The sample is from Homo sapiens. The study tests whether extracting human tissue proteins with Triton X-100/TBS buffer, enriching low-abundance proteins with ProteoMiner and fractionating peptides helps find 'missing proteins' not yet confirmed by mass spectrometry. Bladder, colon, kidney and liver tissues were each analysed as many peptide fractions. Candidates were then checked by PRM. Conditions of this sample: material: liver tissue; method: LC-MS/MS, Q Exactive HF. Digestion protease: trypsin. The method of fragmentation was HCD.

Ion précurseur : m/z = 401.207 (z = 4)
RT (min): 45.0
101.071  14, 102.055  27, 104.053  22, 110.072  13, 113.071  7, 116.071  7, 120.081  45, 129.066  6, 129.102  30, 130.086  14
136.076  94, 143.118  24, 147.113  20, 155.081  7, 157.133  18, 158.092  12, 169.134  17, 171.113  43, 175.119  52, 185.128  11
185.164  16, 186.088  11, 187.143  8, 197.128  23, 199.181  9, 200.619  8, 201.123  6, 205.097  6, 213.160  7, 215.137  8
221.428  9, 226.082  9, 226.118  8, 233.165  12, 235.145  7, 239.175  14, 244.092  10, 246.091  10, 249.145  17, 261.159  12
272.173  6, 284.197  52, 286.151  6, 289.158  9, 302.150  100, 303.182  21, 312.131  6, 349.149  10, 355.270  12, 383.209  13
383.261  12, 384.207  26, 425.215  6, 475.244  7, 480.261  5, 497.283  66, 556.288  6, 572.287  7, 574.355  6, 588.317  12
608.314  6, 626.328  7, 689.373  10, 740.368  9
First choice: VALVYGQMNEPPGAR (prob. 99%)
Modifications: none | Molecular formula: C70H112N20O21S | Calculated mass: 1600.8032 Da | Intensity explained: 53% | Backbone bonds with an ion: 7 of 14 | Source protein: ATP synthase F(1) complex subunit beta, mitochondrial (ATP5F1B, P06576) | Protein's organism: Homo sapiens | Measured neutral mass: 1600.799 Da
Fragment ions:
* 101.07 = immonium Q
* 102.06 = immonium E
* 104.05 = immonium M
* 129.07 = int GA
* 136.08 = immonium Y
* 143.12 = a2
* 155.08 = int PG
* 157.13 = int AL-CO
* 158.09 = y1-NH3
* 171.11 = b2
* 175.12 = y1
* 185.13 = int AL
* 185.16 = int LV-CO
* 186.09 = int GQ
* 200.62 = y4^2
* 213.16 = int LV
* 226.08 = int NE-H2O
* 226.12 = int PGA
* 244.09 = int NE
* 246.09 = int MN
* 249.15 = y5^2
* 284.20 = b3
* 286.15 = y3-NH3
* 349.15 = int YGQ
* 480.26 = y5-NH3
* 497.28 = y5
* 608.31 = y6-H2O
* 626.33 = y6
* 740.37 = y7